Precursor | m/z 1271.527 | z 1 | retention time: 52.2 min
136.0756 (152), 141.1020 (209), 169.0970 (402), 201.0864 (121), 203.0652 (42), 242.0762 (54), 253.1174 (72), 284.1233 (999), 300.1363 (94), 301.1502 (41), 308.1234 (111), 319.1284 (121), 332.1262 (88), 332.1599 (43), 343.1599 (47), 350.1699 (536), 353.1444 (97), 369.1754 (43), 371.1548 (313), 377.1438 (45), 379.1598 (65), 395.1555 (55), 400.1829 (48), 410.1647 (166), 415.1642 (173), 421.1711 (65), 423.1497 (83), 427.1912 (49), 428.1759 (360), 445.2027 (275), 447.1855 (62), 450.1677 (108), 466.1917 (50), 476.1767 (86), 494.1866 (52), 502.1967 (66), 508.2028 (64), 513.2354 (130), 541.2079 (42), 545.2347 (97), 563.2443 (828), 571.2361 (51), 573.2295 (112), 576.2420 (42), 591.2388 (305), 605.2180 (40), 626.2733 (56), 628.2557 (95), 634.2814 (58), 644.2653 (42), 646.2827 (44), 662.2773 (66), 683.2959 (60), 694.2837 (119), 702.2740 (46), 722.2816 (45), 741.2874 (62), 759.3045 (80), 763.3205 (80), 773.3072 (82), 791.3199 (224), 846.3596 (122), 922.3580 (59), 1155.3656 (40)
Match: AEMPADSGYPAY - high
PTMs: none
Chemical formula: C56H78N12O20S
Calculated mass: 1270.5176 Da
Backbone bonds with an ion: 6 of 11
Source protein: V-type proton ATPase catalytic subunit A (ATP6V1A, P38606)
Precursor neutral mass: 1270.520 Da
Peak assignments: 136.0756: imm(Y), 201.0864: b2, 253.1174: y2, 332.1262: b3, 332.1599: y3-H2O, 350.1699: y3, 513.2354: y4, 702.2740: b7, 741.2874: b8-H2O, 922.3580: b9

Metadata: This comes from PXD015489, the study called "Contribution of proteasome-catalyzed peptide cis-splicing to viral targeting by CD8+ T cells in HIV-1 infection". The origin of the sample is Homo sapiens. The sample: strain: C8166; material: T cell line cells; treatment: uninfected; extract: HLA class I-bound peptides (W6/32 immunoprecipitation). The peptides were measured without protease digestion. For these measurements the instrument was Orbitrap Fusion Lumos.